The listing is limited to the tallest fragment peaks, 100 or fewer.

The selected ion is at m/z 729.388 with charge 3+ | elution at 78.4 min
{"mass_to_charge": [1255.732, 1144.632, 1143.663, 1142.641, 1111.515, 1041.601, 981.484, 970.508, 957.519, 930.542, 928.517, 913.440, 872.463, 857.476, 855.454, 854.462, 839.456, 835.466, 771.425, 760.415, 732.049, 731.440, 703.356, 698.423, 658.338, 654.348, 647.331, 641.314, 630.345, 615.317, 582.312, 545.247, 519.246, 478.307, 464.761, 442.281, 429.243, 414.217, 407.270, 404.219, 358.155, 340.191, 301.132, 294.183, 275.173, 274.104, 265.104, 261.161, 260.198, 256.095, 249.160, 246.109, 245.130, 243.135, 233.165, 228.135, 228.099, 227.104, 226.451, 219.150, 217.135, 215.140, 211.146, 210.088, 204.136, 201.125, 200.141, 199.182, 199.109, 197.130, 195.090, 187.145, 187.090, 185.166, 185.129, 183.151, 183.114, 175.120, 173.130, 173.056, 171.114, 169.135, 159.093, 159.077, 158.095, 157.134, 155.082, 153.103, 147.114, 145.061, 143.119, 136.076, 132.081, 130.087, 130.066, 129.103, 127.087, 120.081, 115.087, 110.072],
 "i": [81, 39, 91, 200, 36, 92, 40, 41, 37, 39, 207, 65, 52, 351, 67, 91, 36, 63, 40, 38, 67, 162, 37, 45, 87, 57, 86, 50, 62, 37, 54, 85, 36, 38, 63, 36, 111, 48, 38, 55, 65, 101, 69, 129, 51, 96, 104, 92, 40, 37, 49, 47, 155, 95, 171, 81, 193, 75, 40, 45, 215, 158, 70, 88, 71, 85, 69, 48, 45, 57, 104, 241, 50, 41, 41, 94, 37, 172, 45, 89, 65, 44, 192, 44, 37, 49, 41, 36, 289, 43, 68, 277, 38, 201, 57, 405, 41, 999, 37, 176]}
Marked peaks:
120.081 immonium F
129.103 y1-H2O
857.476 y8
147.114 y1
928.517 y9
130.087 y1-NH3
1142.641 y11
159.093 immonium W
429.243 y8^2
274.104 b3
1041.601 y10
173.056 b2
658.338 int. PFWNL
647.331 y6
1255.732 y12
204.136 y2
464.761 y9^2
654.348 int. PIKDEA
404.219 y4
275.173 y3
414.217 int. WNL
246.109 a3
145.061 a2
771.425 int. PFWNLL
760.415 y7
256.095 b3-H2O
519.246 y5
839.456 y8-H2O
Peptide candidates:
1. DGTPFWNLLTIAPIKDEAGK - firm, 99%
Modified residues: none | Calculated monoisotopic mass: 2185.1419 Da | Bonds covered: 14 of 19 | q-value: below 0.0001 | Observed mass: 2185.142 Da

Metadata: Protein cleavage by trypsin. Which fragmentation method? HCD.